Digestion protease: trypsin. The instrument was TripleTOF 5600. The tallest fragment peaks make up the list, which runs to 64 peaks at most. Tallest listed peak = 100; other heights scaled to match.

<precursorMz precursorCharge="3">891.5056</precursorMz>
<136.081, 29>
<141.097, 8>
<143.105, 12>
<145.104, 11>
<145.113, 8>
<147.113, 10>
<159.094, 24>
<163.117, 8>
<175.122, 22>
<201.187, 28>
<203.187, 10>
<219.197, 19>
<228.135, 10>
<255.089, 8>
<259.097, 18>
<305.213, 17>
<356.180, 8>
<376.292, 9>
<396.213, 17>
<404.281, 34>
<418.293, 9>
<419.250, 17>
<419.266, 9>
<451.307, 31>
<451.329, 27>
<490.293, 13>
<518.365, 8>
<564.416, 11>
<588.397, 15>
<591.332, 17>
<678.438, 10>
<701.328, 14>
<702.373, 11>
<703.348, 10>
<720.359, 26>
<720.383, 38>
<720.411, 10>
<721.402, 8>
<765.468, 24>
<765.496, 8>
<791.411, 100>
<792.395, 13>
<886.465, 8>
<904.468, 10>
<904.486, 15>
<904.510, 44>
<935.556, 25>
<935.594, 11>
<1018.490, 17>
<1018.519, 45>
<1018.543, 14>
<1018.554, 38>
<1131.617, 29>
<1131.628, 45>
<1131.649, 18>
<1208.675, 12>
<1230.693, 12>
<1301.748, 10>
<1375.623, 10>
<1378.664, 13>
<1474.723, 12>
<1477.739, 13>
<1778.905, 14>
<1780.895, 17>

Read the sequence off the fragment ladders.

Precursor m/z 891.5056 at 3+ works out to 2671.495 Da neutral mass.

y ladder, read from the C-terminal end, beginning with water plus a proton (19.018):
y1 451.307: +432.289 = K(+304.21)
y3 678.438: +227.131 = maybe A + R, or L/I + N, or Q + V; order not shown
y4 765.468: +87.030 = S
y ion 1208.675: +443.207 = an unread stretch
From the final y ion to the full peptide (MH+): 1463.83 = an unread stretch

Starting from a proton (1.007), the b series reads from the N-terminus:
b1 419.250: +418.243 = N with the terminal +304.21
b2 490.293: +71.043 = A
b3 591.332: +101.039 = T
b4 720.383: +129.051 = E
b5 791.411: +71.028 = A
b6 904.510: +113.099 = L/I
b7 1018.543: +114.033 = N
b8 1131.628: +113.085 = L/I
b9 1230.693: +99.065 = V
b10 1301.748: +71.055 = A

Given the precursor mass, the b ion at 1301.748 and the y ion at 1208.675 break bonds that are 163.09 apart: Y

So far the sequence reads (itraq8)-NATEALNLVAY[443.207 Da]S[227.131 Da]K(itraq8), with masses in place of the unread parts. Any L could be I.

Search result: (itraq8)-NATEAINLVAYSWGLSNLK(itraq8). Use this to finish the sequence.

443.207 = SWGL (calculated 443.217)
227.131 = NL (calculated 227.127)
Peptide mass: 2671.479 Da (calculated).

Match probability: 0.99
Assigned peaks:
451.307: y1
678.438: y3
765.468: y4
935.594: y6
1208.675: y8
419.250: b1
490.293: b2
591.332: b3
720.383: b4
791.411: b5
904.510: b6
1018.543: b7
1131.628: b8
1230.693: b9
1301.748: b10
702.373: b4-H2O
703.348: b4-NH3
159.094: imm(W)
305.213: cleaved tag